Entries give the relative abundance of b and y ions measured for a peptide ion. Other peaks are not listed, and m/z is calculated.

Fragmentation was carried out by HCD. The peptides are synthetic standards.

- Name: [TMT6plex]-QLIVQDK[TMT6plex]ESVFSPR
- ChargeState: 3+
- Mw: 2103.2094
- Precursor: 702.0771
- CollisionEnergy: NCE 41
m/z & abundance & Ion \\
120.081 & 18 & immonium F \\
175.119 & 48 & y1 \\
272.172 & 28 & y2 \\
358.229 & 100 & b1 \\
359.204 & 6 & y3 \\
471.313 & 72 & b2 \\
506.272 & 9 & y4 \\
584.397 & 54 & b3 \\
589.840 & 43 & y8^2 \\
605.341 & 8 & y5 \\
642.408 & 8 & b7^2 \\
647.354 & 6 & y9^2 \\
683.465 & 19 & b4 \\
692.373 & 26 & y6 \\
706.929 & 10 & b8^2 \\
711.383 & 6 & y10^2 \\
750.445 & 19 & b9^2 \\
760.917 & 9 & y11^2 \\
799.980 & 8 & b10^2 \\
811.524 & 4 & b5 \\
817.459 & 10 & y12^2 \\
821.415 & 7 & y7 \\
873.514 & 5 & b11^2 \\
874.001 & 12 & y13^2 \\
926.551 & 15 & b6 \\
965.556 & 7 & b13^2 \\
1178.673 & 2 & y8 \\
1293.700 & 2 & y9 \\
1520.827 & 3 & y11 \\

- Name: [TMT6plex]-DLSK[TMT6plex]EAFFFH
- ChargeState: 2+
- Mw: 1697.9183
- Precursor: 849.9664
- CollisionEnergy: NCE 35
m/z & abundance & Ion \\
156.077 & 100 & y1 \\
303.145 & 29 & y2 \\
345.197 & 23 & b1 \\
450.214 & 8 & y3 \\
458.281 & 7 & b2 \\
516.310 & 21 & b5^2 \\
545.313 & 6 & b3 \\
551.829 & 40 & b6^2 \\
597.282 & 3 & y4 \\
625.363 & 83 & b7^2 \\
668.319 & 3 & y5 \\
677.871 & 2 & y9^2 \\
698.897 & 80 & b8^2 \\
772.432 & 39 & b9^2 \\
902.571 & 3 & b4 \\
1031.614 & 14 & b5 \\
1102.651 & 12 & b6 \\
1241.652 & 5 & y8 \\
1249.719 & 13 & b7 \\
1354.736 & 4 & y9 \\
1396.788 & 11 & b8 \\
1543.856 & 11 & b9 \\

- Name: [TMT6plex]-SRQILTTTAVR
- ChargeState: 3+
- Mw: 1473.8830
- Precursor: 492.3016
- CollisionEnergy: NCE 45
m/z & abundance & Ion \\
175.119 & 100 & y1 \\
237.155 & 36 & b2^2 \\
274.187 & 8 & y2 \\
301.185 & 19 & b3^2 \\
317.202 & 9 & b1 \\
345.224 & 11 & y3 \\
357.727 & 14 & b4^2 \\
414.269 & 11 & b5^2 \\
446.272 & 17 & y4 \\
464.793 & 12 & b6^2 \\
473.303 & 35 & b2 \\
515.316 & 13 & b7^2 \\
547.320 & 23 & y5 \\
565.840 & 9 & b8^2 \\
601.362 & 5 & b3 \\
648.367 & 34 & y6 \\
714.446 & 4 & b4 \\
761.452 & 22 & y7 \\
827.530 & 4 & b5 \\
874.536 & 9 & y8 \\
928.578 & 3 & b6 \\
1002.594 & 7 & y9 \\

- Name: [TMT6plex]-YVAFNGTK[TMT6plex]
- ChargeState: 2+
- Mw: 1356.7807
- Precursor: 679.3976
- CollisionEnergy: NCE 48
m/z & abundance & Ion \\
376.276 & 27 & y1 \\
393.234 & 100 & b1 \\
477.323 & 9 & y2 \\
492.302 & 47 & b2 \\
534.345 & 14 & y3 \\
563.339 & 30 & b3 \\
648.388 & 9 & y4 \\
710.407 & 6 & b4 \\
795.456 & 4 & y5 \\
824.450 & 4 & b5 \\
866.493 & 4 & y6 \\
881.472 & 1 & b6 \\
965.562 & 2 & y7 \\

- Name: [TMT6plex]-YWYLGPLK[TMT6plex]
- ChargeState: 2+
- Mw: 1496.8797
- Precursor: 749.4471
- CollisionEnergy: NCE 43
m/z & abundance & Ion \\
376.276 & 57 & y1 \\
393.234 & 100 & b1 \\
579.313 & 66 & b2 \\
586.413 & 40 & y3 \\
643.434 & 62 & y4 \\
742.376 & 48 & b3 \\
756.518 & 23 & y5 \\
855.460 & 13 & b4 \\
912.482 & 13 & b5 \\
919.581 & 11 & y6 \\
1105.661 & 5 & y7 \\

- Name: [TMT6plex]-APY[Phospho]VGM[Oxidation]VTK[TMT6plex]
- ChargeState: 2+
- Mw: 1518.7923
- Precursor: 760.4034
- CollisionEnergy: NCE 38
m/z & abundance & Ion \\
301.207 & 100 & b1 \\
376.276 & 18 & y1 \\
398.260 & 1 & b2 \\
477.323 & 16 & y2 \\
576.392 & 8 & y3 \\
610.303 & 6 & y8^2 \\
641.290 & 3 & b3 \\
740.358 & 4 & b4 \\
780.449 & 4 & y5 \\
797.380 & 2 & b5 \\
879.517 & 2 & y6 \\
1219.599 & 5 & y8 \\

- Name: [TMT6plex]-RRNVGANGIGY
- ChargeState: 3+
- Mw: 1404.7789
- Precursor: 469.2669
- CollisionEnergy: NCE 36
m/z & abundance & Ion \\
182.081 & 56 & y1 \\
239.103 & 28 & y2 \\
271.690 & 1 & b2^2 \\
328.711 & 2 & b3^2 \\
386.271 & 2 & b1 \\
406.756 & 2 & b5^2 \\
442.275 & 4 & b6^2 \\
499.296 & 37 & b7^2 \\
527.807 & 100 & b8^2 \\
584.349 & 10 & b9^2 \\
612.860 & 9 & b10^2 \\
1054.607 & 4 & b8 \\

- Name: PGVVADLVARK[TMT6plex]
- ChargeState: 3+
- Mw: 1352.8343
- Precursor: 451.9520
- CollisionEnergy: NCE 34
m/z & abundance & Ion \\
155.081 & 78 & b2 \\
254.150 & 35 & b3 \\
351.745 & 2 & y4^2 \\
353.218 & 5 & b4 \\
376.276 & 17 & y1 \\
408.287 & 52 & y5^2 \\
465.800 & 11 & y6^2 \\
501.319 & 51 & y7^2 \\
539.282 & 3 & b6 \\
550.853 & 74 & y8^2 \\
600.387 & 34 & y9^2 \\
628.898 & 100 & y10^2 \\
930.593 & 2 & y6 \\
1001.630 & 2 & y7 \\

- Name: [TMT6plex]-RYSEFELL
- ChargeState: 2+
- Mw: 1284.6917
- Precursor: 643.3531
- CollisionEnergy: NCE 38
m/z & abundance & Ion \\
132.102 & 9 & y1 \\
245.186 & 11 & y2 \\
383.208 & 23 & b4^2 \\
386.271 & 3 & b1 \\
456.742 & 15 & b5^2 \\
521.264 & 100 & b6^2 \\
577.806 & 17 & b7^2 \\
636.367 & 1 & b3 \\
765.409 & 7 & b4 \\
912.478 & 4 & b5 \\
1041.520 & 18 & b6 \\
1154.604 & 1 & b7 \\

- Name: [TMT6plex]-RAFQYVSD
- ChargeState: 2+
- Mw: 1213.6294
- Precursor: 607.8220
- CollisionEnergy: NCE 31
m/z & abundance & Ion \\
134.045 & 5 & y1 \\
221.077 & 38 & y2 \\
320.145 & 4 & y3 \\
366.721 & 24 & b4^2 \\
386.271 & 4 & b1 \\
448.253 & 92 & b5^2 \\
457.308 & 1 & b2 \\
483.209 & 1 & y4 \\
497.787 & 100 & b6^2 \\
541.303 & 55 & b7^2 \\
604.377 & 7 & b3 \\
732.435 & 13 & b4 \\
895.499 & 22 & b5 \\
994.567 & 11 & b6 \\

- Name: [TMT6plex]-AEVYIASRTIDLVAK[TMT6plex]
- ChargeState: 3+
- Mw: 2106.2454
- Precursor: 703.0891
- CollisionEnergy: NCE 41
m/z & abundance & Ion \\
301.207 & 23 & b1 \\
376.276 & 100 & y1 \\
430.250 & 48 & b2 \\
447.313 & 58 & y2 \\
529.318 & 33 & b3 \\
546.381 & 25 & y3 \\
560.322 & 9 & b8^2 \\
572.866 & 2 & y8^2 \\
610.845 & 2 & b9^2 \\
659.465 & 51 & y4 \\
667.388 & 4 & b10^2 \\
692.382 & 54 & b4 \\
724.901 & 52 & b11^2 \\
774.492 & 20 & y5 \\
781.443 & 6 & b12^2 \\
789.974 & 6 & y12^2 \\
805.466 & 26 & b5 \\
830.977 & 5 & b13^2 \\
839.509 & 4 & y13^2 \\
866.496 & 4 & b14^2 \\
876.503 & 18 & b6 \\
887.576 & 5 & y6 \\
904.030 & 5 & y14^2 \\
963.535 & 5 & b7 \\
988.624 & 6 & y7 \\
1448.795 & 2 & b11 \\

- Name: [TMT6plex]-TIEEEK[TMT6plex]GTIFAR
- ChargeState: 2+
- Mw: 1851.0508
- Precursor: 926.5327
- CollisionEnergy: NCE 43
m/z & abundance & Ion \\
175.119 & 88 & y1 \\
246.156 & 15 & y2 \\
331.218 & 100 & b1 \\
393.224 & 17 & y3 \\
444.302 & 33 & b2 \\
506.309 & 16 & y4 \\
573.345 & 43 & b3 \\
575.843 & 3 & y8^2 \\
607.356 & 6 & y5 \\
623.358 & 6 & b7^2 \\
664.378 & 17 & y6 \\
673.882 & 14 & b8^2 \\
702.387 & 31 & b4 \\
831.430 & 20 & b5 \\
1150.678 & 5 & y8 \\
1188.688 & 4 & b6 \\
1279.721 & 4 & y9 \\
1408.763 & 5 & y10 \\

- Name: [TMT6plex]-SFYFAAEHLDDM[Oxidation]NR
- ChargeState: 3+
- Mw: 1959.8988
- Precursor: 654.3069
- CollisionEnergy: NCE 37
m/z & abundance & Ion \\
175.119 & 20 & y1 \\
289.162 & 6 & y2 \\
317.202 & 12 & b1 \\
436.197 & 13 & y3 \\
458.701 & 17 & y7^2 \\
464.271 & 38 & b2 \\
551.224 & 11 & y4 \\
558.741 & 1 & y9^2 \\
591.793 & 27 & b8^2 \\
627.334 & 100 & b3 \\
648.335 & 3 & b9^2 \\
666.251 & 26 & y5 \\
705.848 & 10 & b10^2 \\
763.362 & 12 & b11^2 \\
774.402 & 86 & b4 \\
779.335 & 28 & y6 \\
845.440 & 76 & b5 \\
916.477 & 55 & b6 \\
1045.519 & 67 & b7 \\
1116.474 & 2 & y9 \\
1187.511 & 1 & y10 \\